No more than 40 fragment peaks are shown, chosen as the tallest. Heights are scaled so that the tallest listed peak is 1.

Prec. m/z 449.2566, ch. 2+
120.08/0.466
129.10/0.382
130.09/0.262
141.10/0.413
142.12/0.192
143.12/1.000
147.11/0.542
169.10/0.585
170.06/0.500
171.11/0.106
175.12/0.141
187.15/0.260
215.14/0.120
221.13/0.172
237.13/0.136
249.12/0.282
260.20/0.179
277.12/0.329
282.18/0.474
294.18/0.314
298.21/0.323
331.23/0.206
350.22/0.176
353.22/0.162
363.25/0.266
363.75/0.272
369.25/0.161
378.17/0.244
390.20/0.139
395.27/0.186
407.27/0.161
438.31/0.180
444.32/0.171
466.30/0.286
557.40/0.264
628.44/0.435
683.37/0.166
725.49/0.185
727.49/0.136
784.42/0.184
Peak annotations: y1 = 147.11 | y2 = 294.18 | y3 = 407.27 | y5 = 683.37 | y6 = 784.42 | b2 = 215.14 | y1-H2O = 129.10 | y1-NH3 = 130.09 | a2 = 187.15 | internal TFE = 378.17 | internal FEL = 390.20 | Imm-F = 120.08
Candidate: ITFELFK
Conf.: very high, 99%
Alternatives: nothing close
Modifications: none
Molecular formula: C45H68N8O11
Share of listed intensity explained: 29%
Backbone bonds with an ion: 5 of 6
Protein: Peptidyl-prolyl cis-trans isomerase H (cyp-3, Q7SG06)
Residues: 28-34
Species: Neurospora crassa

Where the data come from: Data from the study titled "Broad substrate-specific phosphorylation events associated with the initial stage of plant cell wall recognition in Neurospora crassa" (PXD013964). This sample is of Neurospora crassa origin. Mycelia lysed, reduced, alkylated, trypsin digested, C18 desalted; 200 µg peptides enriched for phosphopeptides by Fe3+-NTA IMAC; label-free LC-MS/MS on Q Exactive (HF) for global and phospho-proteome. Recorded for this sample: strain: FGSC 2489; genotype: wild type; medium: Vogel's salts, pre-grown on 2% sucrose; treatment: D-xylose; dose: 2 mM; time: 2 minute. The enzyme used for digestion was trypsin.